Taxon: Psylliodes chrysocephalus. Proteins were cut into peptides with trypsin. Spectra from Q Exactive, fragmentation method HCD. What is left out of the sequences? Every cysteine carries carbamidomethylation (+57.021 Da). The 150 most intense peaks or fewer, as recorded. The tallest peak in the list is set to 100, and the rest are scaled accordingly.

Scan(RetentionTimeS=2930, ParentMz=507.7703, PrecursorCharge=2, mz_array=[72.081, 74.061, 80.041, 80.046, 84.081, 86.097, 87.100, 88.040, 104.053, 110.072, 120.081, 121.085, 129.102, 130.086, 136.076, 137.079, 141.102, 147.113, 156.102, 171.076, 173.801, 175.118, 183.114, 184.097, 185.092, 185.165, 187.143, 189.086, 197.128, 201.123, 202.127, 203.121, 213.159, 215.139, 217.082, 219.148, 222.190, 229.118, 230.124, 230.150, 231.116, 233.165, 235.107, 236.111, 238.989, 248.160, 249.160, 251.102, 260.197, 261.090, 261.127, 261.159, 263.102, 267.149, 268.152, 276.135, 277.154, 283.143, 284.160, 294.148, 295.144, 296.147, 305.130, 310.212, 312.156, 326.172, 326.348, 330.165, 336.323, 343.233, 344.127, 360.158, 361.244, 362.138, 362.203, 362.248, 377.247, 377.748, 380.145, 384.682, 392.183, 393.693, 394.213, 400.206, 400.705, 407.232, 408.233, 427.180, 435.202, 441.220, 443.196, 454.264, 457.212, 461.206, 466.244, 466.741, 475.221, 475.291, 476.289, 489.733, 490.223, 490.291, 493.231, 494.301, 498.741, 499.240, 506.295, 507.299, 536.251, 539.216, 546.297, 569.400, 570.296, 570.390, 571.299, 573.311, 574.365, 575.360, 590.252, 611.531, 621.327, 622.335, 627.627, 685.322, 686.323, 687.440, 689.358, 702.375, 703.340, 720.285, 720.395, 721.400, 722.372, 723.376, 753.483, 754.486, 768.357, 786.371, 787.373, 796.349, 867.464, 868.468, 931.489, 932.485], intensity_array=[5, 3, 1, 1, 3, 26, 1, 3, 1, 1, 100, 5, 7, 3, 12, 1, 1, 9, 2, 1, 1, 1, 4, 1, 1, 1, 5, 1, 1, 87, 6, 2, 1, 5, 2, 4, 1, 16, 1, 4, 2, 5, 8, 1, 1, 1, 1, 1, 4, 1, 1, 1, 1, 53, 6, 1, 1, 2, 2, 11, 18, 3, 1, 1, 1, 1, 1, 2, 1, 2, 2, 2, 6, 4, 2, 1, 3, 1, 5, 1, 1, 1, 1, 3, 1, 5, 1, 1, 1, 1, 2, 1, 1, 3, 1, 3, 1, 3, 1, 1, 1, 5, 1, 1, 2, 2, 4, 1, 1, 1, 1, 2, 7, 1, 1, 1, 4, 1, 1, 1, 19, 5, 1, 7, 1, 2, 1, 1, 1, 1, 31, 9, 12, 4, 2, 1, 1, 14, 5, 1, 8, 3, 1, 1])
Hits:
* FFVMETLK, near certain
Mods: none
Chemical formula: C49H75N9O12S
Error: +0.5 ppm
Matched intensity: 53%
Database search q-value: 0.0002
Annotated peaks: [(147.11, "y1"), (260.20, "y2"), (361.24, "y3"), (490.29, "y4"), (621.33, "y5"), (720.40, "y6"), (867.46, "y7"), (295.14, "b2"), (394.21, "b3"), (129.10, "y1-H2O"), (130.09, "y1-NH3"), (343.23, "y3-H2O"), (267.15, "a2"), (187.14, "internal-TL-CO"), (197.13, "internal-TL-H2O"), (203.12, "internal-VM-CO"), (215.14, "internal-TL"), (231.12, "internal-VM"), (261.09, "internal-ME"), (344.13, "internal-MET-H2O"), (360.16, "internal-VME"), (362.14, "internal-MET"), (461.21, "internal-VMET"), (475.22, "internal-METL"), (72.08, "imm V"), (74.06, "imm T"), (84.08, "imm K-NH3"), (86.10, "imm L/I"), (104.05, "imm M"), (120.08, "imm F"), (87.10, "imm L/I iso1"), (121.09, "imm F iso1"), (268.15, "a2 iso1"), (296.15, "b2 iso1"), (362.25, "y3 iso1"), (622.34, "y5 iso1"), (721.40, "y6 iso1"), (868.47, "y7 iso1")]